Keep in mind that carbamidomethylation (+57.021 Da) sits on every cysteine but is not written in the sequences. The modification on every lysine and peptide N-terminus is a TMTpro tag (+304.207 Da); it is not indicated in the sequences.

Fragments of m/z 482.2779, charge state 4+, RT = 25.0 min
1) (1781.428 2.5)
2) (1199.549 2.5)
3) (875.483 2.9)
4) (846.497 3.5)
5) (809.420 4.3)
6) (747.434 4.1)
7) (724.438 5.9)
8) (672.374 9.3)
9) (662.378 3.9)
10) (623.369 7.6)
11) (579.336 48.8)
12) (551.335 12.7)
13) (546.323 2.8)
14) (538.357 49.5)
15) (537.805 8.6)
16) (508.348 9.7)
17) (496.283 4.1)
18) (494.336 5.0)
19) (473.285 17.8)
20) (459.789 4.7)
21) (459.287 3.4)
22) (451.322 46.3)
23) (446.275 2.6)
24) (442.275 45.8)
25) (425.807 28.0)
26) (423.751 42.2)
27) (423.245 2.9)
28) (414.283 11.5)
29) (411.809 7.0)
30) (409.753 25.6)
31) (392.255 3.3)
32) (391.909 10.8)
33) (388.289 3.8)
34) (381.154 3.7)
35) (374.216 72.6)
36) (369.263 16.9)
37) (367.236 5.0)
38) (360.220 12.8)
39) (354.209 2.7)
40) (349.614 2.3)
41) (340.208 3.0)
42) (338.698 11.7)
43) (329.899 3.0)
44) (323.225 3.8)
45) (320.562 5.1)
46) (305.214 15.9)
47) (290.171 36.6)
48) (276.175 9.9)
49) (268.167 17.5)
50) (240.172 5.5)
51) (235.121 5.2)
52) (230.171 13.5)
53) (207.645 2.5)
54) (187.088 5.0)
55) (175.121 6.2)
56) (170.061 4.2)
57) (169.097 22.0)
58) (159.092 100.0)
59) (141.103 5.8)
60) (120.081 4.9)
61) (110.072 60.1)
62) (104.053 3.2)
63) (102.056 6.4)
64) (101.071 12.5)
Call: HHPAVVEQWSK [0.99]
Mods: only the fixed ones
Monoisotopic mass: 1925.0769 Da
Error: +2.9 ppm
Cleavages seen: 10 of 10
Peak assignments:
1) (1781.428 2.5) = none
2) (1199.549 2.5) = none
3) (875.483 2.9) = none
4) (846.497 3.5) = b5
5) (809.420 4.3) = none
6) (747.434 4.1) = b4
7) (724.438 5.9) = y3
8) (672.374 9.3) = none
9) (662.378 3.9) = none
10) (623.369 7.6) = none
11) (579.336 48.8) = b2
12) (551.335 12.7) = a2
13) (546.323 2.8) = none
14) (538.357 49.5) = y2
15) (537.805 8.6) = b7^2
16) (508.348 9.7) = none
17) (496.283 4.1) = int. PAVVE
18) (494.336 5.0) = none
19) (473.285 17.8) = b6^2
20) (459.789 4.7) = none
21) (459.287 3.4) = none
22) (451.322 46.3) = y1
23) (446.275 2.6) = none
24) (442.275 45.8) = b1
25) (425.807 28.0) = none
26) (423.751 42.2) = b5^2
27) (423.245 2.9) = none
28) (414.283 11.5) = a1
29) (411.809 7.0) = none
30) (409.753 25.6) = none
31) (392.255 3.3) = none
32) (391.909 10.8) = none
33) (388.289 3.8) = none
34) (381.154 3.7) = none
35) (374.216 72.6) = b4^2
36) (369.263 16.9) = none
37) (367.236 5.0) = int. PAVV
38) (360.220 12.8) = none
39) (354.209 2.7) = y3-NH3^2
40) (349.614 2.3) = none
41) (340.208 3.0) = none
42) (338.698 11.7) = b3^2
43) (329.899 3.0) = none
44) (323.225 3.8) = none
45) (320.562 5.1) = none
46) (305.214 15.9) = tag ion
47) (290.171 36.6) = b2^2
48) (276.175 9.9) = none
49) (268.167 17.5) = int. PAV
50) (240.172 5.5) = none
51) (235.121 5.2) = int. HP
52) (230.171 13.5) = none
53) (207.645 2.5) = none
54) (187.088 5.0) = none
55) (175.121 6.2) = none
56) (170.061 4.2) = none
57) (169.097 22.0) = int. PA
58) (159.092 100.0) = Imm-W
59) (141.103 5.8) = int. PA-CO
60) (120.081 4.9) = none
61) (110.072 60.1) = Imm-H
62) (104.053 3.2) = none
63) (102.056 6.4) = Imm-E
64) (101.071 12.5) = Imm-Q

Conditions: Origin (species): Mus musculus. Conditions of this sample: material: medial prefrontal cortex. Digestion was done with trypsin. The spectra were recorded on Orbitrap Fusion Lumos.